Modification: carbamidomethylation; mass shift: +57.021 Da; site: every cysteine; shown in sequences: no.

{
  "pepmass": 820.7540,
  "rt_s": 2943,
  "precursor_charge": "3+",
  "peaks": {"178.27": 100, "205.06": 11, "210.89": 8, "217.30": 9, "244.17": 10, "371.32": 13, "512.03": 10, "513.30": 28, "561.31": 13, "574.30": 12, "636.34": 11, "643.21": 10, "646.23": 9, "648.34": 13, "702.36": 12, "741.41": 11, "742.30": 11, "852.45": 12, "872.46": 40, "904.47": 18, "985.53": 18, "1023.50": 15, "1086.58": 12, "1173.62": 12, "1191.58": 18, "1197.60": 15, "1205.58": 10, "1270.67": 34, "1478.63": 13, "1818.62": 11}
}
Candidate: MKEPSSPPPAPAPSTLGLQDGNLR
Confidence: highly likely, 90%
PTMs: none
Chemical formula: C106H174N30O35S
Monoisotopic mass: 2459.2479 Da
Share of listed intensity explained: 29%
Backbone bonds with an ion: 8 of 23
Protein: Plexin-A1 (PLXNA1, A0A8I5R683)
Position in protein: 38-61
Peaks accounted for: [(574.30, "y(5)"), (702.36, "y(6)"), (872.46, "y(8)"), (985.53, "y(9)"), (1086.58, "y(10)"), (1173.62, "y(11)"), (1270.67, "y(12)"), (852.45, "y(17)^2")]

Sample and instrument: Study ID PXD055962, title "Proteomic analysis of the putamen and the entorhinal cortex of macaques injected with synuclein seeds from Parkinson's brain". Recorded for this sample: organism: Papio (baboon). Enzyme: trypsin. Acquired on Orbitrap Fusion Lumos with HCD.